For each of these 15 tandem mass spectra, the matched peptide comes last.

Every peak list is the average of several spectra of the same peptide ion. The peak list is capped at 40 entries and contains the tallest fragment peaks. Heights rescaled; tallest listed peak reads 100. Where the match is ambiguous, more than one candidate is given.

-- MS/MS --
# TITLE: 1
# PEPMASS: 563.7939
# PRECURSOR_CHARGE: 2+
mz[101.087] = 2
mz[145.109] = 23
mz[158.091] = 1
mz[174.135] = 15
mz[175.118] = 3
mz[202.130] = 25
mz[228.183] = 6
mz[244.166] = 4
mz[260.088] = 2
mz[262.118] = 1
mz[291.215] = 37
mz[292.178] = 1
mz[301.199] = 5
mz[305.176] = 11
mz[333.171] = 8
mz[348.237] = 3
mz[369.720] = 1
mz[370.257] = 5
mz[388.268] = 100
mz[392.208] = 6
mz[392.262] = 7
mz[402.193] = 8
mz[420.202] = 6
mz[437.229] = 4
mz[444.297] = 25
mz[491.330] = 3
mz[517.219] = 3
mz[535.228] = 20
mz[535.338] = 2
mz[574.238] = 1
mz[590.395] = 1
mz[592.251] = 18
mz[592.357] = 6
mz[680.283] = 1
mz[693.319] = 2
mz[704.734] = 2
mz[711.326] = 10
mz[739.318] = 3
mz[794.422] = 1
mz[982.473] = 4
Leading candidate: [iTRAQ4plex]-GMSDGFPK[iTRAQ4plex]
Reliability: 99%
Next best: n/a
PTMs: an iTRAQ 4-plex tag on the N-terminus and an iTRAQ 4-plex tag on K8
Assigned peaks: 145.109 (cleaved tag), 174.135 (a1), 202.130 (b1), 260.088 (internal SDG), 291.215 (y1), 305.176 (a2), 333.171 (b2), 370.257 (y2-H2O), 388.268 (y2), 392.208 (a3), 402.193 (b3-H2O), 420.202 (b3), 517.219 (b4-H2O), 535.228 (b4), 535.338 (y3), 574.238 (b5-H2O), 592.251 (b5), 592.357 (y4), 711.326 (a6), 739.318 (b6), 794.422 (y6)

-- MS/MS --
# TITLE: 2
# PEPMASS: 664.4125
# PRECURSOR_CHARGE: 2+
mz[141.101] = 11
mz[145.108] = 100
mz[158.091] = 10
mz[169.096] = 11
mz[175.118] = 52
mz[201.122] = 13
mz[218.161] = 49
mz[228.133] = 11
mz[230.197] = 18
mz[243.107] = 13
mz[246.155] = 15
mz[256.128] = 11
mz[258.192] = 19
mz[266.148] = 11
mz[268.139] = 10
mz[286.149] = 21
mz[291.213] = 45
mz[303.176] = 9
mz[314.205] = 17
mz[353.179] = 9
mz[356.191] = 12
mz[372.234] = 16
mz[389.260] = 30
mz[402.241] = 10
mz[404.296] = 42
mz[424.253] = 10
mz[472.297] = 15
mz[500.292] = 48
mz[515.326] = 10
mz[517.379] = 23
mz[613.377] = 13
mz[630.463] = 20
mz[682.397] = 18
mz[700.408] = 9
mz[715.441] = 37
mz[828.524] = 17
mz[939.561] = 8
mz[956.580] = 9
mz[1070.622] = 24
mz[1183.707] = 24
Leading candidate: [iTRAQ4plex]-LNQISILVQR
Reliability: 99%
Next best: n/a
PTMs: an iTRAQ 4-plex tag on the N-terminus
Assigned peaks: 145.108 (cleaved tag), 158.091 (y1-NH3), 175.118 (y1), 201.122 (internal IS), 228.133 (internal VQ), 230.197 (a1), 243.107 (internal NQ), 258.192 (b1), 286.149 (y2-NH3), 303.176 (y2), 314.205 (internal ISI), 356.191 (internal NQI), 372.234 (b2), 402.241 (y3), 472.297 (a3), 500.292 (b3), 515.326 (y4), 613.377 (b4), 682.397 (b5-H2O), 700.408 (b5), 715.441 (y6), 828.524 (y7), 939.561 (y8-NH3), 956.580 (y8), 1070.622 (y9)

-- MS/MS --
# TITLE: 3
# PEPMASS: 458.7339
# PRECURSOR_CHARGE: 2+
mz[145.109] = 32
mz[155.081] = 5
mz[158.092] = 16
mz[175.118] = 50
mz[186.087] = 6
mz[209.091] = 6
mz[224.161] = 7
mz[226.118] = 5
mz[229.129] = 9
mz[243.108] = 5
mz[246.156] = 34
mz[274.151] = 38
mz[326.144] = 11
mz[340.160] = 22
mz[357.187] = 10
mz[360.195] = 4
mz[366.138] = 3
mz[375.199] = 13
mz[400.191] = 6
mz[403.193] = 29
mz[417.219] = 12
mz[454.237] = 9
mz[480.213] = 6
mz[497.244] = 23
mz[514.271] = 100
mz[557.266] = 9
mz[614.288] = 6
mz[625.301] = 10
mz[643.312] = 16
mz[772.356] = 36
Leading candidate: [iTRAQ4plex]-EEPGGQR
Reliability: 99%
Next best: n/a
PTMs: an iTRAQ 4-plex tag on the N-terminus
Assigned peaks: 145.109 (cleaved tag), 155.081 (internal PG), 158.092 (y1-NH3), 175.118 (y1), 186.087 (internal GQ), 243.108 (internal GGQ), 246.156 (a1), 274.151 (b1), 340.160 (internal PGGQ), 360.195 (y3), 375.199 (a2), 400.191 (y4-NH3), 403.193 (b2), 417.219 (y4), 497.244 (y5-NH3), 514.271 (y5), 557.266 (b4), 614.288 (b5), 625.301 (y6-H2O), 643.312 (y6)

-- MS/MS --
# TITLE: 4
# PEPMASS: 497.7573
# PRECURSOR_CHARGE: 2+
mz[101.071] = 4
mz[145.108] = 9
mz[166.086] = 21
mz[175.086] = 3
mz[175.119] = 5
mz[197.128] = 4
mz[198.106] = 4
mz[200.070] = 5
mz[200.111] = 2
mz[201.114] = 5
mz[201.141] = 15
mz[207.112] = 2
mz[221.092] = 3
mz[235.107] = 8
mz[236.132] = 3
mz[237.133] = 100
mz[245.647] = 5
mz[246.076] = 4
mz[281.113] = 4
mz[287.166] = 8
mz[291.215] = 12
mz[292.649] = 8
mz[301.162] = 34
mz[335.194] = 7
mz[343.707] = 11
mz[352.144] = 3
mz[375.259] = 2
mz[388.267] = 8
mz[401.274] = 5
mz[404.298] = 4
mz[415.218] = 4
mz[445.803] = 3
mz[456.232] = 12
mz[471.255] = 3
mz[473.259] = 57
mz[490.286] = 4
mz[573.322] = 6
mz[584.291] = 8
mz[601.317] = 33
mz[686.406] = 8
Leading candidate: [iTRAQ4plex]-RGDQLDF
Reliability: 98%
Next best: n/a
PTMs: an iTRAQ 4-plex tag on the N-terminus
Assigned peaks: 101.071 (imm Q), 145.108 (cleaved tag), 166.086 (y1), 281.113 (y2), 292.649 (b4-NH3++), 301.162 (b4++), 415.218 (b6++), 456.232 (b3-NH3), 473.259 (b3), 573.322 (a4), 584.291 (b4-NH3), 601.317 (b4)

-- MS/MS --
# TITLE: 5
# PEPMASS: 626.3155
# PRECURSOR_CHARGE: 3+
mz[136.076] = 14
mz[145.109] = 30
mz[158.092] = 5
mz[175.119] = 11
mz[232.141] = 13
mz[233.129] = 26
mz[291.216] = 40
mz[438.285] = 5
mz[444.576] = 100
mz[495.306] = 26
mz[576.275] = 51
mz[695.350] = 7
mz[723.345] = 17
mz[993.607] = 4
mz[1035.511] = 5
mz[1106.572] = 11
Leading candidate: [iTRAQ4plex]-TNTDFLPYNGDGFK[iTRAQ4plex]
Reliability: 90%
Next best: n/a
PTMs: an iTRAQ 4-plex tag on the N-terminus and an iTRAQ 4-plex tag on K14
Assigned peaks: 136.076 (imm Y), 145.109 (cleaved tag), 291.216 (y1), 438.285 (y2), 495.306 (y3), 576.275 (b4), 695.350 (a5), 723.345 (b5)

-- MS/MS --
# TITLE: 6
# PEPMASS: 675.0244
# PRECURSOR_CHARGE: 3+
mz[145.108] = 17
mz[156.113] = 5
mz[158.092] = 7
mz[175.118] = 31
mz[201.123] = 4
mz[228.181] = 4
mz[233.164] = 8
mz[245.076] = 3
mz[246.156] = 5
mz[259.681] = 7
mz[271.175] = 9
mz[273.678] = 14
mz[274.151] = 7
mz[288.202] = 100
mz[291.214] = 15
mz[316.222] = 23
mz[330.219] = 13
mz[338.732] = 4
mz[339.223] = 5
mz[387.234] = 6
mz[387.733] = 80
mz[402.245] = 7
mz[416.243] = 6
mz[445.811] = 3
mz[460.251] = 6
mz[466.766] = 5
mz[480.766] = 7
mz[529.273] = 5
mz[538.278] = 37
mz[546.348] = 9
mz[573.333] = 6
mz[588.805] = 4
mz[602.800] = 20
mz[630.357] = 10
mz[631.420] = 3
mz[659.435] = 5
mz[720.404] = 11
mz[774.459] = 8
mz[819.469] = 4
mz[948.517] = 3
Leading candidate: [iTRAQ4plex]-EK[iTRAQ4plex]IN[Deamidated]GEDEVFIGDIR
Reliability: 99%
Next best: n/a
PTMs: an iTRAQ 4-plex tag on the N-terminus, an iTRAQ 4-plex tag on K2 and deamidation on N4
Assigned peaks: 145.108 (cleaved tag), 158.092 (y1-NH3), 175.118 (y1), 245.076 (internal ED), 246.156 (a1), 271.175 (y2-NH3), 273.678 (b2++), 274.151 (b1), 288.202 (y2), 330.219 (b3++), 387.733 (b4++), 416.243 (b5++), 460.251 (y4), 480.766 (b6++), 529.273 (b7-H2O++), 538.278 (b7++), 546.348 (b2), 573.333 (y5), 602.800 (b8++), 659.435 (b3), 720.404 (y6), 774.459 (b4), 819.469 (y7), 948.517 (y8)

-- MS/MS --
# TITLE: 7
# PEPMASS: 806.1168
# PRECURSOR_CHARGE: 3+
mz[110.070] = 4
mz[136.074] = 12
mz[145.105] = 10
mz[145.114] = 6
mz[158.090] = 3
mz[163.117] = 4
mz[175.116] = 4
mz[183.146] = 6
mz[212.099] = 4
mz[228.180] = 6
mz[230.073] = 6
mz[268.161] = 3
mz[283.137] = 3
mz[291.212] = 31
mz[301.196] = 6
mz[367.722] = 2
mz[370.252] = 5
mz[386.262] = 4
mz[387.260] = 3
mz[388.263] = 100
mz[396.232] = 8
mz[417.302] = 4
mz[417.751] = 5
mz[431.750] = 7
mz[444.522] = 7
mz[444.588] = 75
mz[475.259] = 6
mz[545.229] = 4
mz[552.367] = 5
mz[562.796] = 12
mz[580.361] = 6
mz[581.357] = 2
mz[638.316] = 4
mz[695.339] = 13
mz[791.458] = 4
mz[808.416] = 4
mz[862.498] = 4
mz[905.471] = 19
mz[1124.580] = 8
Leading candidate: [iTRAQ4plex]-K[iTRAQ4plex]YPGGAFDPLGYSK[iTRAQ4plex]DPK[iTRAQ4plex]
Reliability: 99%
Next best: n/a
PTMs: an iTRAQ 4-plex tag on the N-terminus, an iTRAQ 4-plex tag on K1, an iTRAQ 4-plex tag on K14 and an iTRAQ 4-plex tag on K17
Assigned peaks: 136.074 (imm Y), 145.105 (cleaved tag), 212.099 (internal PGG), 268.161 (internal PLG), 283.137 (internal PGGA), 291.212 (y1), 367.722 (b4++), 370.252 (y2-H2O), 388.263 (y2), 396.232 (b5++), 417.302 (b1), 431.750 (b6++), 475.259 (internal SK[iTRAQ4plex]D), 545.229 (internal PGGAFD), 552.367 (a2), 562.796 (b8++), 580.361 (b2), 581.357 (b2 iso1), 638.316 (internal YSK[iTRAQ4plex]D), 791.458 (b5), 862.498 (b6), 1124.580 (b8)

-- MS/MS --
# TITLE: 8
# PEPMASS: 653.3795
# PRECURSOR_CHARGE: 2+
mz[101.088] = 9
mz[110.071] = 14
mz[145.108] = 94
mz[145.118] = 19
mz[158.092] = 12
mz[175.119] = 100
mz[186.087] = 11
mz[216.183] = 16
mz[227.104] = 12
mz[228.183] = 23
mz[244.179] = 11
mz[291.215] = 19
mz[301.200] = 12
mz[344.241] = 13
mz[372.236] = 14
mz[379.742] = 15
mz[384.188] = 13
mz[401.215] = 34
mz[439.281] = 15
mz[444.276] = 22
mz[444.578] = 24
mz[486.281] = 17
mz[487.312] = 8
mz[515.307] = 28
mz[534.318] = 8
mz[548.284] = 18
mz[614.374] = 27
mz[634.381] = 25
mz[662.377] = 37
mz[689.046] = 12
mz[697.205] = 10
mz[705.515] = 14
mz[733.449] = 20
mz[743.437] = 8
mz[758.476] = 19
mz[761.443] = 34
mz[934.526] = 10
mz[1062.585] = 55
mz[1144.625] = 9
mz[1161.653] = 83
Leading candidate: [iTRAQ4plex]-VGANK[iTRAQ4plex]FPER
Reliability: 99%
Next best: n/a
PTMs: an iTRAQ 4-plex tag on the N-terminus and an iTRAQ 4-plex tag on K5
Assigned peaks: 145.108 (cleaved tag), 158.092 (y1-NH3), 175.119 (y1), 186.087 (internal AN), 216.183 (a1), 227.104 (internal PE), 244.179 (b1), 301.200 (b2), 344.241 (a3), 372.236 (b3), 379.742 (b5++), 384.188 (y3-NH3), 401.215 (y3), 444.276 (b6-H2O++), 486.281 (b4), 515.307 (internal GANK[iTRAQ4plex]), 534.318 (internal NK[iTRAQ4plex]F), 548.284 (y4), 758.476 (b5), 934.526 (y6), 1062.585 (y8)

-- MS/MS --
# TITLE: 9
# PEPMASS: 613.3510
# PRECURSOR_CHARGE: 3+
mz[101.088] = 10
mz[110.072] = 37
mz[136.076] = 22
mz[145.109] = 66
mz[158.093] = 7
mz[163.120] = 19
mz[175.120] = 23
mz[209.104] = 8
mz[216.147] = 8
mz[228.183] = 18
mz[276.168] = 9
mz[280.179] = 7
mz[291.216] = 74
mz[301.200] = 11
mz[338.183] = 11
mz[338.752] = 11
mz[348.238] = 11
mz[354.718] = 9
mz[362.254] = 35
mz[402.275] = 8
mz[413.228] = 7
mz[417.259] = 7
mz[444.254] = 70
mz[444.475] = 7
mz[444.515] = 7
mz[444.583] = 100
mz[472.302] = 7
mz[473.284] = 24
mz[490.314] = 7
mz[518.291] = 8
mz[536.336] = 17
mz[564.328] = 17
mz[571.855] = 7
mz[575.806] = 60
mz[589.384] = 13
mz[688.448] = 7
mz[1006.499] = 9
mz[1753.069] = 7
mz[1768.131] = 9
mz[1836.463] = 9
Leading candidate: [iTRAQ4plex]-FSGK[iTRAQ4plex]PTEDVVQAK[iTRAQ4plex]
Reliability: 99%
Next best: n/a
PTMs: an iTRAQ 4-plex tag on the N-terminus, an iTRAQ 4-plex tag on K4 and an iTRAQ 4-plex tag on K13
Assigned peaks: 145.109 (cleaved tag), 291.216 (y1), 354.718 (b4++), 362.254 (y2), 417.259 (internal SGK[iTRAQ4plex]), 472.302 (y3-H2O), 473.284 (y3-NH3), 490.314 (y3), 518.291 (b7++), 575.806 (b8++), 589.384 (y4), 688.448 (y5)

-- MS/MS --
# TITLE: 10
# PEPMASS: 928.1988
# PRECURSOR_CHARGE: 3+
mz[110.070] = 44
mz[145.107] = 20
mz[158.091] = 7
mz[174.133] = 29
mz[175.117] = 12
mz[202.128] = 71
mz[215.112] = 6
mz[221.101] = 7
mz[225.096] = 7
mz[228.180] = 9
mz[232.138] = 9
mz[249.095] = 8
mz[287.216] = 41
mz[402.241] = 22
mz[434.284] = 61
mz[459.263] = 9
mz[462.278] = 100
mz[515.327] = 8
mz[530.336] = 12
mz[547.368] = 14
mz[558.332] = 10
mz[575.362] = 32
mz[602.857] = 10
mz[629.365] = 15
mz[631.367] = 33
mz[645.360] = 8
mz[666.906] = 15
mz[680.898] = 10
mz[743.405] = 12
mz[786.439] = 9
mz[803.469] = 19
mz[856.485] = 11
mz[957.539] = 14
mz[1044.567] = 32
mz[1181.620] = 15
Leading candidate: [iTRAQ4plex]-GLFIIDK[iTRAQ4plex]EGVIQHSTINNLGIGR
Reliability: 99%
Next best: n/a
PTMs: an iTRAQ 4-plex tag on the N-terminus and an iTRAQ 4-plex tag on K7
Assigned peaks: 110.070 (imm H), 145.107 (cleaved tag), 158.091 (y1-NH3), 174.133 (a1), 175.117 (y1), 202.128 (b1), 215.112 (y2-NH3), 225.096 (internal HS), 232.138 (y2), 287.216 (a2), 402.241 (y4), 434.284 (a3), 459.263 (internal K[iTRAQ4plex]EG), 462.278 (b3), 515.327 (y5), 547.368 (a4), 558.332 (internal K[iTRAQ4plex]EGV), 575.362 (b4), 602.857 (b8++), 629.365 (y6), 631.367 (b9++), 680.898 (b10++), 743.405 (y7), 803.469 (b6), 856.485 (y8), 957.539 (y9), 1044.567 (y10), 1181.620 (y11)

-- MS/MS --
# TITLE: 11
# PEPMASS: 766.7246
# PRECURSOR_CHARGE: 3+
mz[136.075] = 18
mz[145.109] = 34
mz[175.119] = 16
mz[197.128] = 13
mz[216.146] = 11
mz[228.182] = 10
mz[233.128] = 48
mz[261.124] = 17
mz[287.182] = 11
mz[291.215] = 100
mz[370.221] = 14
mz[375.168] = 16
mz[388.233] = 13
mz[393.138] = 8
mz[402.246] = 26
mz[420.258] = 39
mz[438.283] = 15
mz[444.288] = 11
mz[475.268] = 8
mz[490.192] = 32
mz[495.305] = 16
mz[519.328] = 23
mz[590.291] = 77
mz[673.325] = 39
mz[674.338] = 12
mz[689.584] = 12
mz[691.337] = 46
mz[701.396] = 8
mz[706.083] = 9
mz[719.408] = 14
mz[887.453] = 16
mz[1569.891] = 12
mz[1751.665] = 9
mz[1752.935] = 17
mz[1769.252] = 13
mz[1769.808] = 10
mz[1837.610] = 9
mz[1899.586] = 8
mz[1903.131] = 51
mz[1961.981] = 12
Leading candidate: [iTRAQ4plex]-AATSDTLTAPYN[Deamidated]DLEAVEK[iTRAQ4plex]
Reliability: 99%
Next best: n/a
PTMs: an iTRAQ 4-plex tag on the N-terminus, deamidation on N12 and an iTRAQ 4-plex tag on K19
Assigned peaks: 136.075 (imm Y), 145.109 (cleaved tag), 216.146 (b1), 233.128 (internal PY-CO), 261.124 (internal PY), 287.182 (b2), 291.215 (y1), 370.221 (b3-H2O), 388.233 (b3), 402.246 (y2-H2O), 420.258 (y2), 475.268 (b4), 519.328 (y3), 590.291 (b5), 673.325 (b6-H2O), 674.338 (b6-H2O iso1), 691.337 (b6), 701.396 (y5-H2O), 719.408 (y5), 887.453 (b8-H2O)

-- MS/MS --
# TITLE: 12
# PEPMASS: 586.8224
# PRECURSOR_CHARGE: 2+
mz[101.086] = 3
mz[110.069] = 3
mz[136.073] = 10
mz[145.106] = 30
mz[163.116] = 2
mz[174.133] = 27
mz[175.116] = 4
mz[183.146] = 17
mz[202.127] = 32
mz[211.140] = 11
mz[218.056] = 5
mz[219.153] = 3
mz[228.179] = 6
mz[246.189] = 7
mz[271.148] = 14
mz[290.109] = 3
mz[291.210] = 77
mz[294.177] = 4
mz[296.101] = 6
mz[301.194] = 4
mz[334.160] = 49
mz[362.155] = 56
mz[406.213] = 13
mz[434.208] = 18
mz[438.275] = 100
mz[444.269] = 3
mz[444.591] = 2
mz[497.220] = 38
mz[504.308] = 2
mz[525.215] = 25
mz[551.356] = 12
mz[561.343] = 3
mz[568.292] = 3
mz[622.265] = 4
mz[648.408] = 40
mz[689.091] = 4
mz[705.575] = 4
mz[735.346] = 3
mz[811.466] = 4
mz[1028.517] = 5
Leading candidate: [iTRAQ4plex]-GC[Carbamidomethyl]YPIFK[iTRAQ4plex]
Reliability: 99%
Next best: n/a
PTMs: an iTRAQ 4-plex tag on the N-terminus, carbamidomethylation on C2 and an iTRAQ 4-plex tag on K7
Assigned peaks: 136.073 (imm Y), 145.106 (cleaved tag), 174.133 (a1), 183.146 (internal PI-CO), 202.127 (b1), 211.140 (internal PI), 291.210 (y1), 334.160 (a2), 362.155 (b2), 438.275 (y2), 497.220 (a3), 525.215 (b3), 551.356 (y3), 622.265 (b4), 648.408 (y4), 735.346 (b5), 811.466 (y5)

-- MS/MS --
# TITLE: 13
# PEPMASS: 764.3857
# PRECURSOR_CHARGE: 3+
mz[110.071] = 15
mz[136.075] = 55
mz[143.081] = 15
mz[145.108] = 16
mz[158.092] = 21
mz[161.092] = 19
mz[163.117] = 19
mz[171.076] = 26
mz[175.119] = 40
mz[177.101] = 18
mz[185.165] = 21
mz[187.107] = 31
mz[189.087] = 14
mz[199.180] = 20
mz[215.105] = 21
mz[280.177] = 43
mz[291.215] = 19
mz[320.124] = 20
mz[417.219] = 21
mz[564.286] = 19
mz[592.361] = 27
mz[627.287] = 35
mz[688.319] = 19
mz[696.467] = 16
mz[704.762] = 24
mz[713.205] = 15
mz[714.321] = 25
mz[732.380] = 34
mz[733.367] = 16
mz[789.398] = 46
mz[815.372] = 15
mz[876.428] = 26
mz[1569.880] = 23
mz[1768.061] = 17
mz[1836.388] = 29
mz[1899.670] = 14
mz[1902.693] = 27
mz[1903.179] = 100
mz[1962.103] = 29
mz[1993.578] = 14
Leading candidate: [iTRAQ4plex]-TSYGFDVLLSSTSGPAFNAGR
Reliability: 90%
Next best: n/a
PTMs: an iTRAQ 4-plex tag on the N-terminus
Assigned peaks: 136.075 (imm Y), 145.108 (cleaved tag), 158.092 (y1-NH3), 175.119 (y1), 320.124 (internal GFD), 417.219 (y4), 564.286 (y5), 732.380 (y7), 789.398 (y8), 815.372 (b6), 876.428 (y9)

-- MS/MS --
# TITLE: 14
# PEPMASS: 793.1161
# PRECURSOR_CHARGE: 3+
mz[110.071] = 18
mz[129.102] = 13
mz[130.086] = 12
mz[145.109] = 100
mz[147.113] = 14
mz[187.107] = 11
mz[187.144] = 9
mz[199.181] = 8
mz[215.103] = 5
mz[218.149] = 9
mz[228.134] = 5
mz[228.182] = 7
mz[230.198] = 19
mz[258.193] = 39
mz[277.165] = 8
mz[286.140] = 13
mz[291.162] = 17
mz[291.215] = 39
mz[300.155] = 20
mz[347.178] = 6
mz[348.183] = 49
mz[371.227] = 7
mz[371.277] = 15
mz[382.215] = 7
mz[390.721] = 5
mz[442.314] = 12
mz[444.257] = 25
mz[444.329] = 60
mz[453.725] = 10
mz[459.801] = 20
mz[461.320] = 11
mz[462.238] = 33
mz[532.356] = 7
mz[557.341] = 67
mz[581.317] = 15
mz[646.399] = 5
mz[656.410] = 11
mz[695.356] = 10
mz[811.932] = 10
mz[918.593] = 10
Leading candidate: [iTRAQ4plex]-IIADVVPSEEFDK[iTRAQ4plex]NAGIK[iTRAQ4plex]
Reliability: 99%
Next best: n/a
PTMs: an iTRAQ 4-plex tag on the N-terminus, an iTRAQ 4-plex tag on K13 and an iTRAQ 4-plex tag on K18
Assigned peaks: 145.109 (cleaved tag), 230.198 (a1), 258.193 (b1), 286.140 (internal ADV), 291.215 (y1), 300.155 (internal IAD), 371.277 (b2), 442.314 (b3), 459.801 (y6++), 461.320 (y3), 532.356 (y4), 557.341 (b4), 646.399 (y5), 656.410 (b5), 811.932 (y12++), 918.593 (y6)

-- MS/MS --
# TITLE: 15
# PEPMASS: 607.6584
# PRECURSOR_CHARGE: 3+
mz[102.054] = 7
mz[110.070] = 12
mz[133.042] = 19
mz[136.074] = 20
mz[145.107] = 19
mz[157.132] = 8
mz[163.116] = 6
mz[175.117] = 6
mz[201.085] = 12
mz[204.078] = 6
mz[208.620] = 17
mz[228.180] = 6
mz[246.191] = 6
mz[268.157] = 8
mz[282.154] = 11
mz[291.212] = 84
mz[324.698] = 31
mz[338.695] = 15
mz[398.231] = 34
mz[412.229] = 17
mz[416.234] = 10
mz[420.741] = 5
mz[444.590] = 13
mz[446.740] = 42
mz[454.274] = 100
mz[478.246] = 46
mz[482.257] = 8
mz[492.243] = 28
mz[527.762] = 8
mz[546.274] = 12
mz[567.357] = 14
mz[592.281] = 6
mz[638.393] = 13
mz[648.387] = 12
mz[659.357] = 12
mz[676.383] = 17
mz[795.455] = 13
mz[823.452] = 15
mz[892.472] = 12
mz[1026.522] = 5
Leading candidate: [iTRAQ4plex]-DRFLFC[Carbamidomethyl]AEAIYK[iTRAQ4plex]
Reliability: 99%
Next best: n/a
PTMs: an iTRAQ 4-plex tag on the N-terminus, carbamidomethylation on C6 and an iTRAQ 4-plex tag on K12
Assigned peaks: 102.054 (imm E), 133.042 (imm C(cam)), 136.074 (imm Y), 145.107 (cleaved tag), 201.085 (internal AE), 208.620 (b2++), 282.154 (b3++), 291.212 (y1), 338.695 (b4++), 412.229 (b5++), 416.234 (b2), 454.274 (y2), 492.243 (b6++), 527.762 (b7++), 546.274 (b3-NH3), 567.357 (y3), 592.281 (b8++), 638.393 (y4), 648.387 (a4), 659.357 (b4-NH3), 676.383 (b4), 795.455 (a5), 823.452 (b5)

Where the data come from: Species sampled: Arabidopsis thaliana. The technique used to fragment the peptides was HCD.